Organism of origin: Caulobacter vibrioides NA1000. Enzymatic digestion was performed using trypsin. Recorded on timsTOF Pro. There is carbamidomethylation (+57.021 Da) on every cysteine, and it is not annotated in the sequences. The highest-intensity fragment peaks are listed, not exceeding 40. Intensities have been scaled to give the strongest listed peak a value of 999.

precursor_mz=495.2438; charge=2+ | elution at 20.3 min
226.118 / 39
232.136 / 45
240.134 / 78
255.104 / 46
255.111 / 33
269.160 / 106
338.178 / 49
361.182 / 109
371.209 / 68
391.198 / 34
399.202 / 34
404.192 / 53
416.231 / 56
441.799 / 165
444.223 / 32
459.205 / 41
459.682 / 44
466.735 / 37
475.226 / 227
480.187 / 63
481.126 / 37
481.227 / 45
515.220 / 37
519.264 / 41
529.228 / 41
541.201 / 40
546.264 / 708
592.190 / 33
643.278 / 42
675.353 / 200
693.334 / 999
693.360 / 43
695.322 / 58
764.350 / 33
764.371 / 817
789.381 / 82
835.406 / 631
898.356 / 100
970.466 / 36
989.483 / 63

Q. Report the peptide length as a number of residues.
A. 10 residues long.

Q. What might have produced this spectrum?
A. GPAAFANADR
Match probability: 0.99

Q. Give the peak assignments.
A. 693.334 y6, 764.371 y7, 546.264 y5, 835.406 y8, 475.226 y4, 361.182 y3, 240.134 internal PAA, 989.483 precursor, 416.231 a5, 404.192 internal AFAN, 529.228 y5-17, 226.118 b3, 466.735 y9^2+, 444.223 b5

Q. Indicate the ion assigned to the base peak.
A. The ion y6 accounts for m/z 693.334: the last 6 residues (FANADR), charge 1+.

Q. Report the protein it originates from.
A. UPF0178 protein CCNA_01273 (CCNA_01273, B8H4A1), residues 124 to 133.